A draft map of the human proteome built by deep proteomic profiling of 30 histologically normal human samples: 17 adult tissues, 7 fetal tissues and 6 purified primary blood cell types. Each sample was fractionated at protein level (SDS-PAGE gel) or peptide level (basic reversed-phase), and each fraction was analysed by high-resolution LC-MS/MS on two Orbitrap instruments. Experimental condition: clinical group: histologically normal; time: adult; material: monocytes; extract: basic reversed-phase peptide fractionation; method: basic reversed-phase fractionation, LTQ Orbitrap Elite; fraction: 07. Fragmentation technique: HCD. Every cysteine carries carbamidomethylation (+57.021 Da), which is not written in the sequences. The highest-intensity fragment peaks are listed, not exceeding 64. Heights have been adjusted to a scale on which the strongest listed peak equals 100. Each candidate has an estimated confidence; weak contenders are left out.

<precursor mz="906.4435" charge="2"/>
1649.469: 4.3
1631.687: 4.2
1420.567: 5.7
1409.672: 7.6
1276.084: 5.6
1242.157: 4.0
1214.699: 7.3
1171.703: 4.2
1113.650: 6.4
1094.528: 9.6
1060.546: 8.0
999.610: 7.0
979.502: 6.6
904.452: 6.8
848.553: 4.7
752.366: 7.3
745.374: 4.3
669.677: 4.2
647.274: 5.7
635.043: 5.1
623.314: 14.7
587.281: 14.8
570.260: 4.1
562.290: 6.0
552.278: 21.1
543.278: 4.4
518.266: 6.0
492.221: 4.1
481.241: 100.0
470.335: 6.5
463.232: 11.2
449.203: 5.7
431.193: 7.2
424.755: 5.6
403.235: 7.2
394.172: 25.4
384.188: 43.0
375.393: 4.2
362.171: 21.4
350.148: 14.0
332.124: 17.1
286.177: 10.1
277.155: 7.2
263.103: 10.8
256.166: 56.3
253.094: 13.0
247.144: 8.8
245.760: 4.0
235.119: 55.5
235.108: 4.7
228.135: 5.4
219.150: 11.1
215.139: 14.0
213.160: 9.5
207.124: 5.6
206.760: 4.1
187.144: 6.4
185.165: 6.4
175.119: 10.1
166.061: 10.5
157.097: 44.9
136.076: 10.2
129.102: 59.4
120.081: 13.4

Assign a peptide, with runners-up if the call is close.
[Carbamyl]-IVFDSIDNLEAAPHDI
Certainty: 99%

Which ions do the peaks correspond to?
- y3 +HDI, 384.19
- y4 +P, 481.24
- y5 +A, 552.28
- y6 +A, 623.31
- y7 +E, 752.37
- y9 +NL, 979.50
- y10 +D, 1094.53
- y13 +DSI, 1409.67
- b1 +[Carbamyl]-I, 157.10
- b2 +V, 256.17
- b3 +F, 403.24
- b4 +D, 518.27
- b9, 1060.55
- y4-H2O, 463.23
- b5-H2O, 587.28
- a1, 129.10
- internal-PH-CO, 207.12
- internal-VF-CO, 219.15
- internal-NL, 228.14
- internal-FD-CO, 235.11
- internal-PH, 235.12
- internal-VF, 247.14
- internal-HD, 253.09
- internal-FD, 263.10
- internal-PHD, 350.15
- internal-VFD, 362.17
- internal-VFDS, 449.20
- imm(F), 120.08

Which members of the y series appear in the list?
y3, y4, y5, y6, y7, y9, y10 and y13.

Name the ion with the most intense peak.
Assignment for m/z 481.241: y4, i.e. the last 4 residues (PHDI), charge 1+.

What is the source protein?
N-acetyl-D-glucosamine kinase (NAGK, Q9UJ70), residues 166 to 181.

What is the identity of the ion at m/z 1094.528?
m/z 1094.528, ion y10, the last 10 residues (DNLEAAPHDI), charge 1+.